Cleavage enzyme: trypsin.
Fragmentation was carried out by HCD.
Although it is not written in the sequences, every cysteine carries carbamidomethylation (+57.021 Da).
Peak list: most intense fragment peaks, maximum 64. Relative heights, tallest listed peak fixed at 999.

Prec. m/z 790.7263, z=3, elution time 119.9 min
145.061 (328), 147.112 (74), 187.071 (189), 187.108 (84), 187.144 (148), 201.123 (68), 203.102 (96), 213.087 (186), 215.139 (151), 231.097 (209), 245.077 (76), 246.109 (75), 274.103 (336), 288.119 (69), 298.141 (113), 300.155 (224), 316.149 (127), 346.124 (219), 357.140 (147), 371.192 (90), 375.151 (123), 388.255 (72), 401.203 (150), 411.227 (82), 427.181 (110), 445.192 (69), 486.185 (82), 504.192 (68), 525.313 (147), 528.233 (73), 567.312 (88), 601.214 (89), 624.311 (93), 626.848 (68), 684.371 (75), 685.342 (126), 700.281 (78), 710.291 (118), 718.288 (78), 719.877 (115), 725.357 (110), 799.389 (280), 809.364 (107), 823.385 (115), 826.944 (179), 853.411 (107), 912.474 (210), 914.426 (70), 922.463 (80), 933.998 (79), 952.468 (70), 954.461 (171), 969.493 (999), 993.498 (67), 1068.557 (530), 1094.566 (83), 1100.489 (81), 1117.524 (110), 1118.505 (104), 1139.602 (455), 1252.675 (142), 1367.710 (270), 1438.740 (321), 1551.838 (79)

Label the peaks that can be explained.
y1 +K (147.112); y3 +QI (388.255); y4 +H (525.313); y5 +C (685.342); y6 +N (799.389); y7 +L (912.474); y8 +G (969.493); y9 +V (1068.557); y10 +A (1139.602); y11 +L (1252.675); y11²⁺ (626.848); y12 +D (1367.710); y13 +A (1438.740); y13²⁺ (719.877); y14 +I (1551.838); y15²⁺ +T (826.944); y17²⁺ +DV (933.998); b2 +SG (145.061); b3 +E (274.103); b4 +T (375.151); b5 +E (504.192); b7 +DV (718.288); y8-NH3 (952.468); b4-H2O (357.140); b5-H2O (486.185); b6-H2O (601.214); b7-H2O (700.281); b11-H2O (1100.489); a3 (246.109); int GE (187.071); int TI-CO (187.144); int VT (201.123); int ET-CO (203.102); int ET-H2O (213.087); int TI (215.139); int ET (231.097); int ED (245.077); int GET (288.119); int DVT-H2O (298.141); int IAD (300.155); int DVT (316.149); int TED (346.124); int ADLA (371.192); int TIAD (401.203); int TEDV (445.192)

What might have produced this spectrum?
SGETEDVTIADLAVGLNCHQIK
Posterior probability: 0.99
Not ruled out: nothing close

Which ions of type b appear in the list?
b2, b3, b4, b5 and b7.

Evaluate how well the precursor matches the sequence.
m/z (calc) = 790.7250; error = +1.6 ppm.